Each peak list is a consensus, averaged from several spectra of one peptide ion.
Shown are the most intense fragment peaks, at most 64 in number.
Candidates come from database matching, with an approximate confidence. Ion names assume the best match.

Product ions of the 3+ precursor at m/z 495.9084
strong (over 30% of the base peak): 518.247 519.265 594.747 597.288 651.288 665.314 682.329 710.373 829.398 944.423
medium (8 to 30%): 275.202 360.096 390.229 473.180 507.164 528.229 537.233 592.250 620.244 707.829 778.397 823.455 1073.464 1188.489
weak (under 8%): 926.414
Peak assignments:
y10(2+)	651.288
y5	682.329
y9(2+)	594.747
y7	944.423
y6	829.398
y4	519.265
y9	1188.489
y8	1073.464
y8(2+)	537.233
y11(2+)	707.829
y2	275.202
internal-LDED	473.180
y8-18(2+)	528.229
internal-DED	360.096
y3	390.229
internal-DEDF	507.164
y7-18	926.414
Ranking:
#1 ALLDEDFYEDKK (firm, 99%)
Calculated monoisotopic mass: 1484.7035 Da
Share of listed intensity explained: 68%
Bonds covered: 10 of 11
Stretches of unproven order: none

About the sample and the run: The sample comes from Zea mays. Fragmentation was carried out by CID.